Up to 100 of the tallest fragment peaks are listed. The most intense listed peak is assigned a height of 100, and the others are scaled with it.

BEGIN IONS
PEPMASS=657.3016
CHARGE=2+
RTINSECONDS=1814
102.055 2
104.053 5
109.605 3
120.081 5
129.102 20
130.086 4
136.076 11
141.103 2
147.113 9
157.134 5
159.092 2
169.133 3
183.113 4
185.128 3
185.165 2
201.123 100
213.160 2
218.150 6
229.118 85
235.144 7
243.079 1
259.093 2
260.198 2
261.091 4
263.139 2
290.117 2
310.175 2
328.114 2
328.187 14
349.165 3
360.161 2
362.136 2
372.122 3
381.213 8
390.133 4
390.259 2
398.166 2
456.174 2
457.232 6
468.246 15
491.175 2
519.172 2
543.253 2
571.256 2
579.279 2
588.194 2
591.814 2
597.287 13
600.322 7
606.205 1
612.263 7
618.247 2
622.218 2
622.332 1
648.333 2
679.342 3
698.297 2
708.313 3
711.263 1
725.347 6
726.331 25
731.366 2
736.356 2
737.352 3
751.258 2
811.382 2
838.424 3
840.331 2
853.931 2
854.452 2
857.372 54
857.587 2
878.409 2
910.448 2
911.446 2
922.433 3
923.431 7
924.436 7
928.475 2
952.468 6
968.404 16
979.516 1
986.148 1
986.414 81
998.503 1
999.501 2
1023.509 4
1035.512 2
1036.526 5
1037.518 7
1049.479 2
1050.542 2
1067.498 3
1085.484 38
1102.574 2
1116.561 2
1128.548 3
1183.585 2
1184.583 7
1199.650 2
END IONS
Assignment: DLVEMEESYAK
ID confidence: near certain
Mods: none; Formula: C56H88N12O22S; Intensity explained: 73%; Bonds covered: 9 of 10; Protein's organism: Cellulophaga lytica; Neutral mass: 1312.589 Da
Fragment assignments:
mz,ion
201.123,a2
229.118,b2
986.414,y8
857.372,y7
1085.484,y9
726.331,y6
129.102,y1-18
968.404,y8-18
468.246,y4
328.187,b3
597.287,y5
136.076,immonium Y
147.113,y1
381.213,y3
218.150,y2
457.232,b4
104.053,immonium M
390.133,EME internal
261.091,EM internal
130.086,y1-17
372.122,EME-18 internal
185.165,LV-28 internal
102.055,immonium E
579.279,y5-18
360.161,VEM internal
259.093,EE internal
213.160,LV internal
310.175,b3-18
243.079,EM-18 internal

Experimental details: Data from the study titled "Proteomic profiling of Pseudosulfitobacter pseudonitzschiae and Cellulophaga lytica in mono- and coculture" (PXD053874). Species in the dataset: Cellulophaga lytica and Pseudosulfitobacter pseudonitzschiae. Cleaved with trypsin. The fragmentation method was HCD, and the measurements were made on Orbitrap Exploris 480.